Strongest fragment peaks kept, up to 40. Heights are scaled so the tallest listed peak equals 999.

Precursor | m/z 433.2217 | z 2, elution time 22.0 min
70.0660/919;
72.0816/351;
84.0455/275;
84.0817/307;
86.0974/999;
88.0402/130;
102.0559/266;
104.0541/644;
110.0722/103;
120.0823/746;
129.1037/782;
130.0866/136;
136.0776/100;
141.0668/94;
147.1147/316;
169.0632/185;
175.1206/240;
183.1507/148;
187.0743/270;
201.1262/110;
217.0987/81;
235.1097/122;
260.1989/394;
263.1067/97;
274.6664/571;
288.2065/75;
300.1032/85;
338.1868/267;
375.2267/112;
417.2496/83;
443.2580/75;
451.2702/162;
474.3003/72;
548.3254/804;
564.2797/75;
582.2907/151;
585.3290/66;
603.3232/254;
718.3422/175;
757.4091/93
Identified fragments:
ion	m/z
imm(P)	70.0660
imm(E-18)	84.0455
imm(L/I)	86.0974
a1	102.0559
imm(M)	104.0541
imm(Y)	136.0776
b2-18	169.0632
y1	175.1206
b2	187.0743
y4^2	274.6664
b3-18	300.1032
y2	338.1868
y3	451.2702
y4	548.3254
Candidate: EGMPIYR, 98%
Mods: none; Precursor mass error: +14.4 ppm; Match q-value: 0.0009; Source protein: DnaJ homolog subfamily A member 1 (DNAJA1, P31689); Position in protein: 306-312; Taxon: Homo sapiens; Observed mass: 864.429 Da; Stretches of unproven order: E1-G2

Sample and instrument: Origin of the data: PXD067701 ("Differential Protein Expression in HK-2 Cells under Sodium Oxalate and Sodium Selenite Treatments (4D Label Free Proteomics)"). Origin (species): Homo sapiens. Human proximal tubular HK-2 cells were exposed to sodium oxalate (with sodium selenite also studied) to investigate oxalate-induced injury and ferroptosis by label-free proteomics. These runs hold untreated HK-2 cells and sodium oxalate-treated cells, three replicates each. Experimental condition: strain: HK-2; material: cells. Digestion was done with trypsin. Spectra were acquired by HCD fragmentation; the instrument was Q Exactive.